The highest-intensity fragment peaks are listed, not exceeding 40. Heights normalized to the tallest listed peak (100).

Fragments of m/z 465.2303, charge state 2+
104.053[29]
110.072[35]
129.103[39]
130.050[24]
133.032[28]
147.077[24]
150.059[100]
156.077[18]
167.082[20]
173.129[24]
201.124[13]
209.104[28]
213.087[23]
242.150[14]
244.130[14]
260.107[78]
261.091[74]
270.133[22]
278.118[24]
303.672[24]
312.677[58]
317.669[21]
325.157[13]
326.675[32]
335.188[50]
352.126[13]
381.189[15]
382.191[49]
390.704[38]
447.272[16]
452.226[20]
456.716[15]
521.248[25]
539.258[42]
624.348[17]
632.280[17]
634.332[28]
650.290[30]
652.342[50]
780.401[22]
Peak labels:
- y1, 150.06
- y2, 278.12
- b2, 244.13
- b3, 381.19
- b4, 452.23
- b5, 539.26
- b5^2+, 270.13
- b6, 652.34
- b6^2+, 326.68
- b7, 780.40
- b7^2+, 390.70
- y2-H2O, 260.11
- y2-NH3, 261.09
- b5-H2O, 521.25
- b6-H2O, 634.33
- b6-H2O^2+, 317.67
- b7-NH3^2+, 382.19
- a6, 624.35
- parent-NH3^2+, 456.72
- int SI-CO, 173.13
- int SI, 201.12
- int HA, 209.10
- int IQ, 242.15
- M immonium, 104.05
- H immonium, 110.07
Candidate: KDHASIQM (confidence 99%)
Mods: none
Elemental formula: C38H64N12O13S
Error: +2.6 ppm
Bond coverage: 6 of 7

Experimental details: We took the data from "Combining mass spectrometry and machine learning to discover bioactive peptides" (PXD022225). Origin (species): Mus musculus. Peptidome map of seven metabolically active mouse tissues (liver, muscle, ileum, brain, pancreas, epididymal and subcutaneous fat) from four diabetes-research mouse groups: leptin receptor-deficient db/db versus db/+ on C57BL/KS, and C57BL/6J on low-fat versus high-fat diet, with 12 animals per group. The data were used to train a machine learning model that ranks candidate bioactive peptides, some of which were then tested for function. Protease digestion: not performed. The fragments were produced by HCD.